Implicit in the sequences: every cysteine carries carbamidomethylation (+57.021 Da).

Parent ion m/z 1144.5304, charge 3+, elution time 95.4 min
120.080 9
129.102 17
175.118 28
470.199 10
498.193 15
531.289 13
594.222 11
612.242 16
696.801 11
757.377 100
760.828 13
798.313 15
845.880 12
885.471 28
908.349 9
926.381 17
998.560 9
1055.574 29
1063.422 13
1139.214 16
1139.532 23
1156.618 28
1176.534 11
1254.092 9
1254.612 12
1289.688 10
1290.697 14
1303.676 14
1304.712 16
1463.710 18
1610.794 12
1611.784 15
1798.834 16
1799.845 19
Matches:
* EGSSHNWQHITDQIGMFCFTGLKPEQVER | 99%
Calculated mass: 3430.5823 Da; Mass error: -3.8 ppm; Matched intensity: 81%; Bond coverage: 20 of 28; Species: Rattus norvegicus; Measured neutral mass: 3430.569 Da; Order not shown by the fragments: E1-H5, T11-D12, P24-E25, Q26-E28
Interpreted peaks: 175.12 y_1, 531.29 y_4, 757.38 y_6, 885.47 y_7, 998.56 y_8, 1055.57 y_9, 1156.62 y_10, 1303.68 y_11, 1463.71 y_12, 1610.79 y_13, 1798.83 y_15, 498.19 b_5, 612.24 b_6, 798.31 b_7, 926.38 b_8, 1063.42 b_9, 1176.53 b_10, 696.80 b_12^2, 760.83 b_13^2, 845.88 b_15^2, 594.22 b_6-18, 908.35 b_8-18, 470.20 a_5, 120.08 immonium F, 1611.78 y_13 iso1, 1799.85 y_15 iso1

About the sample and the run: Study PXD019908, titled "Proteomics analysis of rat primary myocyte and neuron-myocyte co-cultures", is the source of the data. Sample organism: Rattus norvegicus. The study asks how sympathetic neurons affect cardiomyocyte network dynamics and conduction, using neonatal rat cardiomyocyte monocultures and sympathetic stellate neuron–cardiomyocyte co-cultures. Label-free proteomics compared co-cultures with myocyte monocultures. Only the co-culture runs are in this set. Digestion of the proteins employed trypsin. The spectra were recorded on Q Exactive.